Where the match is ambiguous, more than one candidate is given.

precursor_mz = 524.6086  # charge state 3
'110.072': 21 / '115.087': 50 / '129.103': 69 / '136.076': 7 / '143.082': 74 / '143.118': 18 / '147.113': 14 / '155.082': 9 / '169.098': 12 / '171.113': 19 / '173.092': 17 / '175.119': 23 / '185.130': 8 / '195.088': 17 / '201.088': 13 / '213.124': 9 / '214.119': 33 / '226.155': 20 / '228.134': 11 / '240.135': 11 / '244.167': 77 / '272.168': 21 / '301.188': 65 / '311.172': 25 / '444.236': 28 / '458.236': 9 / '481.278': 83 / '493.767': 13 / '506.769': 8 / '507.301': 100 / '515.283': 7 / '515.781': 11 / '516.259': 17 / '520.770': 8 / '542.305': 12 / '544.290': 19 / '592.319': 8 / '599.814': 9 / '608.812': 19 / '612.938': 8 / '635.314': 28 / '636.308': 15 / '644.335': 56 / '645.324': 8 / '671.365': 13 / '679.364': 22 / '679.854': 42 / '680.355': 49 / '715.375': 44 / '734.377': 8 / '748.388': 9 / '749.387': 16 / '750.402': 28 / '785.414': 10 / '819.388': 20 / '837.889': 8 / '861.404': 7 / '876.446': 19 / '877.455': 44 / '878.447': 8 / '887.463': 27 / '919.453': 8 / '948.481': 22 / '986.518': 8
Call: AAAAAETVHAHTH[Oxidation]LR
Match confidence: 70%
Fragment ions: 143.08 -> b2+, 644.34 -> y11++, 115.09 -> a2+, 680.36 -> y12++ M+1, 715.38 -> y13++, 679.85 -> y12++, 214.12 -> b3+, 750.40 -> y6+, 444.24 -> y7++, 887.46 -> y7+, 175.12 -> y1+, 679.36 -> y5+, 110.07 -> imm(H), 544.29 -> y9++, 608.81 -> y10++, 493.77 -> y8++, 542.31 -> y4+, 599.81 -> y10-H2O++, 986.52 -> y8+

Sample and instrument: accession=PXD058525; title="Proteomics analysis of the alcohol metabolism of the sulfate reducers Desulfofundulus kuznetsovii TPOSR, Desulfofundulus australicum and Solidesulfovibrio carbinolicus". Sample details: material: cells; genotype: wild type; treatment: electron donor: methanol; dose: 20 mM; medium: sulfate basal medium with cobalt and vitamin B12; time: mid-exponential phase. The peptides result from digestion with trypsin. For these measurements the instrument was Orbitrap Exploris 480 and fragmentation was done by HCD.